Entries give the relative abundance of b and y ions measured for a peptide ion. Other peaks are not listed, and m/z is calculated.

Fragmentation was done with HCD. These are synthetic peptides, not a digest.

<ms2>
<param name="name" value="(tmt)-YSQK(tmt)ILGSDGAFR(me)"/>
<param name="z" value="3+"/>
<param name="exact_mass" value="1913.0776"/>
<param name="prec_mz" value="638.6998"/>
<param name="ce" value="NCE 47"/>
<mz>189.135 336.203 393.234 407.240 464.262 480.266 483.295 539.837 579.289 596.379 608.324 624.889 666.321 668.405 723.342 725.919 754.430 761.433 836.426 949.510</mz>
<intensity>0.830 0.040 0.280 0.020 1.000 0.160 0.300 0.120 0.040 0.050 0.140 0.020 0.030 0.020 0.120 0.120 0.070 0.010 0.100 0.050</intensity>
<annotation>"y1+" "y2+" "b1+" "y3+" "y4+" "b2+" "b4++" "b5++" "y5+" "b6++" "b3+" "b7++" "y6+" "b8++" "y7+" "b9++" "b10++" "y12++" "y8+" "y9+"</annotation>
</ms2>

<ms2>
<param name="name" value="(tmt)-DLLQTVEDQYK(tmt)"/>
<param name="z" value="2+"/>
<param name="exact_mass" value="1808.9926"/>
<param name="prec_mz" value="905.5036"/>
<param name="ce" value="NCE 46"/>
<mz>345.197 376.276 458.281 539.339 571.365 667.398 699.424 800.472 911.467 1143.609</mz>
<intensity>1.000 0.140 0.420 0.070 0.230 0.050 0.140 0.040 0.010 0.010</intensity>
<annotation>"b1+" "y1+" "b2+" "y2+" "b3+" "y3+" "b4+" "b5+" "y5+" "b8+"</annotation>
</ms2>

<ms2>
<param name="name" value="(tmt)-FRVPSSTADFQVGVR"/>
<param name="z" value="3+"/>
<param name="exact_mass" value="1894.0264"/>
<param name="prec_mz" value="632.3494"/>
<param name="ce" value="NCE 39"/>
<mz>175.119 267.173 274.187 316.708 331.209 365.234 377.239 408.750 430.277 452.266 502.790 533.340 538.309 558.336 595.822 669.356 705.404 733.385 759.905 782.920 811.430 820.431 891.468 992.516 1079.548 1166.580 1190.637 1263.633 1337.705 1362.701</mz>
<intensity>0.430 0.330 0.030 0.020 0.150 0.020 0.060 0.040 0.170 0.040 0.080 0.040 0.070 0.130 1.000 0.170 0.460 0.250 0.010 0.030 0.060 0.160 0.130 0.060 0.050 0.040 0.050 0.070 0.010 0.020</intensity>
<annotation>"y1+" "b2++" "y2+" "b3++" "y3+" "b4++" "b1+" "b5++" "y4+" "b6++" "b7++" "b2+" "b8++" "y5+" "b9++" "b10++" "y6+" "b11++" "y14++" "b12++" "b13++" "y7+" "y8+" "y9+" "y10+" "y11+" "b9+" "y12+" "b10+" "y13+"</annotation>
</ms2>

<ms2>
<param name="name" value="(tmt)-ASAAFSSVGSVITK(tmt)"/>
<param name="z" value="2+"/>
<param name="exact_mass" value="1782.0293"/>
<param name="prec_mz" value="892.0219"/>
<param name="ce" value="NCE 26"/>
<mz>301.207 376.276 388.239 459.276 477.323 530.314 590.407 677.382 689.476 764.414 776.508 833.529 851.446 950.514 1007.536 1019.630 1094.568 1106.662 1193.636 1253.730 1306.720 1324.767 1395.804 1407.768 1482.837</mz>
<intensity>0.500 0.680 0.370 0.530 0.850 0.920 0.740 0.720 0.230 0.460 0.270 1.000 0.450 0.600 0.230 0.380 0.210 0.640 0.310 0.430 0.380 0.290 0.130 0.210 0.250</intensity>
<annotation>"b1+" "y1+" "b2+" "b3+" "y2+" "b4+" "y3+" "b5+" "y4+" "b6+" "y5+" "y6+" "b7+" "b8+" "b9+" "y8+" "b10+" "y9+" "b11+" "y10+" "b12+" "y11+" "y12+" "b13+" "y13+"</annotation>
</ms2>

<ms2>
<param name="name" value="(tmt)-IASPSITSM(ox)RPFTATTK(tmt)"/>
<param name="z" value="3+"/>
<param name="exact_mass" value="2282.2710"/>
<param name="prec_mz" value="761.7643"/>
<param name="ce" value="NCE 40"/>
<mz>343.254 376.276 414.291 477.323 497.792 501.323 575.843 578.371 645.358 649.408 685.408 750.456 798.492 897.524 899.540 935.501 986.572 994.577 1705.914</mz>
<intensity>1.000 0.820 0.840 0.350 0.020 0.850 0.180 0.390 0.030 0.500 0.450 0.360 0.320 0.160 0.200 0.020 0.140 0.870 0.030</intensity>
<annotation>"b1+" "y1+" "b2+" "y2+" "y7++" "b3+" "y8++" "y3+" "b10++" "y4+" "b5+" "y5+" "b6+" "y6+" "b7+" "y15++" "b8+" "y7+" "b14+"</annotation>
</ms2>

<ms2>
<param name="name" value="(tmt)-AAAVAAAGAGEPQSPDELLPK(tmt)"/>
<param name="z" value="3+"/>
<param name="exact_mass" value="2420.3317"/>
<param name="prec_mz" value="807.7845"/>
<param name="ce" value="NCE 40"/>
<mz>237.168 301.207 372.244 376.276 443.282 473.328 542.350 586.413 613.387 684.424 699.497 755.461 812.483 828.539 883.520 940.541 943.566 1040.619 1069.584 1127.651 1352.762</mz>
<intensity>0.010 0.080 0.120 0.250 0.290 1.000 0.350 0.130 0.440 0.340 0.040 0.160 0.140 0.040 0.080 0.070 0.020 0.060 0.090 0.020 0.010</intensity>
<annotation>"y2++" "b1+" "b2+" "y1+" "b3+" "y2+" "b4+" "y3+" "b5+" "b6+" "y4+" "b7+" "b8+" "y5+" "b9+" "b10+" "y6+" "y7+" "b11+" "y8+" "y10+"</annotation>
</ms2>

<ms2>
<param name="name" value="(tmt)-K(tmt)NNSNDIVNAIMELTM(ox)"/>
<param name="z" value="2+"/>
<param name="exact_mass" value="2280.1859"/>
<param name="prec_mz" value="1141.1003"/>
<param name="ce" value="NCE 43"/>
<mz>166.053 267.101 587.428 672.388 701.471 729.409 764.928 815.514 1016.589 1131.616 1244.700 1343.768 1457.811</mz>
<intensity>0.222 0.305 0.167 0.472 0.056 1.000 0.389 0.056 0.056 0.472 0.083 0.056 0.083</intensity>
<annotation>"y1+" "y2+" "b1+" "b8++" "b2+" "b9++" "b10++" "b3+" "b5+" "b6+" "b7+" "b8+" "b9+"</annotation>
</ms2>

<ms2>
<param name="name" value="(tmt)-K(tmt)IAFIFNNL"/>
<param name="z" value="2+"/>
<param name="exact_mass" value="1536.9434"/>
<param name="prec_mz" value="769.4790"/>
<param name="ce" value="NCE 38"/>
<mz>132.102 246.145 360.188 459.812 516.354 587.428 589.889 646.910 700.512 703.932 771.549 918.618 1031.702 1178.770 1292.813</mz>
<intensity>0.010 0.080 0.020 1.000 0.700 0.150 0.320 0.280 0.080 0.080 0.130 0.190 0.110 0.030 0.020</intensity>
<annotation>"y1+" "y2+" "y3+" "b4++" "b5++" "b1+" "b6++" "b7++" "b2+" "b8++" "b3+" "b4+" "b5+" "b6+" "b7+"</annotation>
</ms2>

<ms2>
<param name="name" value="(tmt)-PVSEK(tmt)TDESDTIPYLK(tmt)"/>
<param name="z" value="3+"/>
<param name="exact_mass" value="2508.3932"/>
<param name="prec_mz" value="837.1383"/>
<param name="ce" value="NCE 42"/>
<mz>327.223 376.276 426.291 489.360 500.316 513.323 550.839 608.353 642.366 652.423 672.874 716.390 749.476 773.904 824.428 862.560 880.970 963.608 999.624 1165.667 1215.698 1294.709 1546.800</mz>
<intensity>0.040 1.000 0.290 0.580 0.060 0.130 0.030 0.420 0.130 0.210 0.100 0.070 0.880 0.740 0.130 0.040 0.030 0.030 0.020 0.010 0.040 0.010 0.030</intensity>
<annotation>"b1+" "y1+" "b2+" "y2+" "b5++" "b3+" "b6++" "b7++" "b4+" "y3+" "b8++" "b9++" "y4+" "b10++" "b11++" "y5+" "b12++" "y6+" "b5+" "y8+" "b7+" "y9+" "b10+"</annotation>
</ms2>

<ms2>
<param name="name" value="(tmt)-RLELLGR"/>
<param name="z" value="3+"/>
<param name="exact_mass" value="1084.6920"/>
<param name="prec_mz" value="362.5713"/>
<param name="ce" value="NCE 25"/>
<mz>173.116 175.119 193.639 229.658 232.140 250.181 314.703 345.224 371.245 386.271 427.787 456.297 458.309 587.351 628.398 700.435 741.482</mz>
<intensity>0.082 0.294 0.282 0.047 0.529 0.047 0.741 1.000 0.294 0.024 0.365 0.577 0.729 0.177 0.024 0.165 0.047</intensity>
<annotation>"y3++" "y1+" "b1++" "y4++" "y2+" "b2++" "b3++" "y3+" "b4++" "b1+" "b5++" "b6++" "y4+" "y5+" "b3+" "y6+" "b4+"</annotation>
</ms2>